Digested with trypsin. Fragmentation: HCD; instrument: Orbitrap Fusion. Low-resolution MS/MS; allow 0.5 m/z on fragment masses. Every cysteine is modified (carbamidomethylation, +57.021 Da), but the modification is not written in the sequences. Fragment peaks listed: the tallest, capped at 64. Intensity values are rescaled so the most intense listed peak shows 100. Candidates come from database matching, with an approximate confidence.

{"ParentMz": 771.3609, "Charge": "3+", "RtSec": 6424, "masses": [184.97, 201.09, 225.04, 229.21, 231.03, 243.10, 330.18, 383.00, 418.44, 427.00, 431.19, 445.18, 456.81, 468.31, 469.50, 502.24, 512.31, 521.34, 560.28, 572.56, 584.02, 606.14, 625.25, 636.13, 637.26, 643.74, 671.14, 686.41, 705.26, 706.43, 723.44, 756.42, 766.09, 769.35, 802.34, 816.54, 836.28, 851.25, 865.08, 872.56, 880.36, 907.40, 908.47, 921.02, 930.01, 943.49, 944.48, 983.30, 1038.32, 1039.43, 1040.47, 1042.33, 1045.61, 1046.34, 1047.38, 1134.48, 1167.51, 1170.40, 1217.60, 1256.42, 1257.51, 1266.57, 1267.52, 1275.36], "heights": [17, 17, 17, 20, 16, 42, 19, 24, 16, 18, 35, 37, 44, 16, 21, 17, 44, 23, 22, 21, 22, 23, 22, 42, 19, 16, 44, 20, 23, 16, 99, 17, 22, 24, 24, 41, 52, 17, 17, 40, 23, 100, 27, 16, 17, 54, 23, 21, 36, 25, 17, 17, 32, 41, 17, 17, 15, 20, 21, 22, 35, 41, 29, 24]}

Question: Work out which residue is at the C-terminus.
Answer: R = arginine.

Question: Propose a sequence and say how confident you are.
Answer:
* IDIDMTIEDPMMALSDQFAR	0.99

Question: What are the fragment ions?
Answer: 201.09: a2, 521.34: y4, 572.56: b10 2+, 636.13: y5, 637.26: y5 13C, 671.14: b6-H2O, 705.26: y6-H2O, 723.44: y6, 802.34: b7, 836.28: y7, 907.40: y8, 908.47: y8 13C, 1038.32: y9, 1039.43: y9 13C, 1042.33: y18 2+, 1046.34: b9, 1047.38: b9 13C, 1256.42: b11-H2O, 1266.57: y11, 1267.52: y11 13C

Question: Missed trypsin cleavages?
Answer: None present.